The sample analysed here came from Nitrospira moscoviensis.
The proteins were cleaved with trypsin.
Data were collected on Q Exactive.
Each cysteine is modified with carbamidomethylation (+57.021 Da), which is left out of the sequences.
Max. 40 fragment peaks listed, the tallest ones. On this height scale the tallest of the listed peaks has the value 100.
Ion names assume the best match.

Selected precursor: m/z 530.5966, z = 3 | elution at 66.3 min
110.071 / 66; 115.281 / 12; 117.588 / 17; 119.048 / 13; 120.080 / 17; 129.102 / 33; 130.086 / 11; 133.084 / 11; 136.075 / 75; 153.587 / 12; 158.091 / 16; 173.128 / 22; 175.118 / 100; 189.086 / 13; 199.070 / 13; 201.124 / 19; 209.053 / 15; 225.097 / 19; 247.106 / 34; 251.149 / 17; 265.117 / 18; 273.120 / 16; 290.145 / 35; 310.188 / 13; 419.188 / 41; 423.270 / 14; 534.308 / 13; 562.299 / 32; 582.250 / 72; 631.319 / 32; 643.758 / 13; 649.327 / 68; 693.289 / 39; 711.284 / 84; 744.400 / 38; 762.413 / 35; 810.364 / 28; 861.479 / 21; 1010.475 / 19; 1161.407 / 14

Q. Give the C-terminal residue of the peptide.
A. R, arginine.

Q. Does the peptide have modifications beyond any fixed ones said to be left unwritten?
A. Negative.

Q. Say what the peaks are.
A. 175.118 y1 +R | 290.145 y2 +D | 419.188 y3 +E | 582.250 y4 +Y | 810.364 y6 +VE | 1010.475 y8 +SL | 158.091 y1-NH3 | 273.120 y2-NH3 | 199.070 b2-H2O | 562.299 b5-H2O | 649.327 b6-H2O | 762.413 b7-H2O | 861.479 b8-H2O | 189.086 a2 | 173.128 int. SI-CO | 201.124 int. SI | 225.097 int. HS | 251.149 int. IH | 110.071 immonium H | 136.075 immonium Y

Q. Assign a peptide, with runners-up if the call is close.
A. ESIIHSLVEYEDR
Confidence: 0.99

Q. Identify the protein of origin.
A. 1-deoxy-D-xylulose 5-phosphate reductoisomerase (dxr, A0A0K2GA35), residues 241 to 253.

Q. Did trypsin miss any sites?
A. Zero missed sites.

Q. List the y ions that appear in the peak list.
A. y1, y2, y3, y4, y6 and y8.

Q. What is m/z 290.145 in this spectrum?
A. The signal at m/z 290.145 corresponds to y2, namely the last 2 residues (DR), charge 1+.